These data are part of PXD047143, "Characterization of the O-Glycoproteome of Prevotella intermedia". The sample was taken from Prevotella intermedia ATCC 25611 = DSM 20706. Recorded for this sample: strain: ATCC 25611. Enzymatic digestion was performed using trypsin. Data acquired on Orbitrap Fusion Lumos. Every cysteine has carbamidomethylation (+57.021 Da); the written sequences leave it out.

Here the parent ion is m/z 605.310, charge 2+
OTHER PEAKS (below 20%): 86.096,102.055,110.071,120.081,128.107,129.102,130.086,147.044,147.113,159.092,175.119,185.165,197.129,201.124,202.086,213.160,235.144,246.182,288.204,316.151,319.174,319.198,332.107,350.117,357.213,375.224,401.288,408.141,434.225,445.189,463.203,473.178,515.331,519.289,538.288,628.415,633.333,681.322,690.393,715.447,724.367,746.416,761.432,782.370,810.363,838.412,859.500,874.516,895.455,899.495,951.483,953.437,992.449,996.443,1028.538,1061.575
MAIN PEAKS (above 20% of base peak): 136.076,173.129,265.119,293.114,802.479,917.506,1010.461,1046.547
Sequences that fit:
1. YEDSSLNILR, 0.99
Mods: none | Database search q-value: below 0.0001 | Precursor neutral mass: 1208.605 Da | Residues whose order the peaks leave open: none
Fragment annotation: immonium L/I 86.096 | immonium E 102.055 | immonium Y 136.076 | internal SL-CO 173.129 | y1 175.119 | internal SL 201.124 | a2 265.119 | y2 288.204 | b2 293.114 | internal EDS 332.107 | y3 401.288 | b3 408.141 | y4 515.331 | y5 628.415 | y6 715.447 | y7 802.479 | y8-H2O 899.495 | y8 917.506 | y9-H2O 1028.538 | y9 1046.547